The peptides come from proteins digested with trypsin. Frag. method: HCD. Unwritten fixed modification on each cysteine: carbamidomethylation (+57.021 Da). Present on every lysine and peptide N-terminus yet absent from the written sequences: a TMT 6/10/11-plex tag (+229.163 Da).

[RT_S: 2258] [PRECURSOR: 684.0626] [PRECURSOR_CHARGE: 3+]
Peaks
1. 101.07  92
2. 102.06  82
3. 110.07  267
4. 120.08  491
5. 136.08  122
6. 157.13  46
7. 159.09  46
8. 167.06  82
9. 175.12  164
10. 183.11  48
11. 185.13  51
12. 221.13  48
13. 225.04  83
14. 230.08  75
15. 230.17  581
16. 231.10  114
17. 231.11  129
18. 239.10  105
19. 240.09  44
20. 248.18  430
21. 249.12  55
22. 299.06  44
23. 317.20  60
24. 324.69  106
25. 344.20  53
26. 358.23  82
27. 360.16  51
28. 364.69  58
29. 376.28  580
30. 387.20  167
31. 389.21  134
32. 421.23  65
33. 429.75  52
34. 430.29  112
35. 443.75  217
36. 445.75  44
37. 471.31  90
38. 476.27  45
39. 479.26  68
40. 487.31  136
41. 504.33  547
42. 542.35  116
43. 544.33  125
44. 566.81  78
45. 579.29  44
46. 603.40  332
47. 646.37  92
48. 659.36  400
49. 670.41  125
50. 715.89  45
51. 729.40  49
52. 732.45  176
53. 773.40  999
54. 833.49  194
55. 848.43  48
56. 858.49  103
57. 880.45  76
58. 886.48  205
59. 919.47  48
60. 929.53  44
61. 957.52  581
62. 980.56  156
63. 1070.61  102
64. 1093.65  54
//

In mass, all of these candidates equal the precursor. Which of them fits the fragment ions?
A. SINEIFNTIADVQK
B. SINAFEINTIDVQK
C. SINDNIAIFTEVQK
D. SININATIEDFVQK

Pick C, SINDNIAIFTEVQK.

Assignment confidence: almost certain
Ions assigned: 376.28 [y1] | 504.33 [y2] | 603.40 [y3] | 732.45 [y4] | 833.49 [y5] | 980.56 [y6] | 1093.65 [y7] | 317.20 [b1] | 430.29 [b2] | 544.33 [b3] | 659.36 [b4] | 773.40 [b5] | 886.48 [b6] | 957.52 [b7] | 1070.61 [b8] | 487.31 [y2-NH3] | 858.49 [y13-H2O²⁺] | 929.53 [a7] | 157.13 [int(IA-CO)] | 185.13 [int(IA)] | 221.13 [int(FT-CO)] | 230.08 [int(ND)] | 231.10 [int(TE)] | 231.11 [int(FT-H2O)] | 249.12 [int(FT)] | 101.07 [immonium Q] | 102.06 [immonium E] | 120.08 [immonium F] | 230.17 [tag ion]
Another precursor seems to contribute: RFDEILEASDGIMVAR (3+), giving 175.12 [y1] | 476.27 [y4] | 646.37 [y6] | 848.43 [y8] | 919.47 [y9]